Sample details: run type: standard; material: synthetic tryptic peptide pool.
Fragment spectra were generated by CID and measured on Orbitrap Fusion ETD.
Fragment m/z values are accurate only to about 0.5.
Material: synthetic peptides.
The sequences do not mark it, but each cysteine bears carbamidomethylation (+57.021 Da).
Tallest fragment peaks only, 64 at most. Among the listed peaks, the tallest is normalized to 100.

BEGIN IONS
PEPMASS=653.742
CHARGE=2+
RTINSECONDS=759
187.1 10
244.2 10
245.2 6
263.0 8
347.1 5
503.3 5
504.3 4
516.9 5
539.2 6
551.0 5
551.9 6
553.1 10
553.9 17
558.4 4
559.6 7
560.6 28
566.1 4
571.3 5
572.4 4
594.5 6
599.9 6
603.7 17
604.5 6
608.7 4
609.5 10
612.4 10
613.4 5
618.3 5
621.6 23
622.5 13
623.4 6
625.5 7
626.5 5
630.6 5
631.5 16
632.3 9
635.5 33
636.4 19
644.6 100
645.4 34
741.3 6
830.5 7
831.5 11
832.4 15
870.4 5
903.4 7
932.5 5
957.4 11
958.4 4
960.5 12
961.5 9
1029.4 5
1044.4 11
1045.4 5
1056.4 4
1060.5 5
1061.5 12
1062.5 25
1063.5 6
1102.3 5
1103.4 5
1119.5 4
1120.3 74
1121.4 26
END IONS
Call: M[+15.9949]DSSEEHAGCPA (very strong)
PTMs: oxidation on M1
Calculated monoisotopic mass: 1305.4602 Da
Cleavages seen: 10 of 11
Peptide ends: one end was not made by the enzyme
Assignments: 644.6 precursor-H2O++; 1120.3 b10+; 560.6 b10++; 1121.4 b10+ iso1; 832.4 b7+; 960.5 b9+; 1044.4 y10+; 957.4 y9+; 612.4 y6+; 609.5 b11++; 187.1 y2+; 961.5 b9+ iso1; 263.0 b2+; 903.4 b8+; 741.3 y7+; 1102.3 b10-H2O+; 613.4 y6+ iso1; 1045.4 y10+ iso1; 870.4 y8+; 347.1 y3+; 958.4 y9+ iso1; 566.1 b5+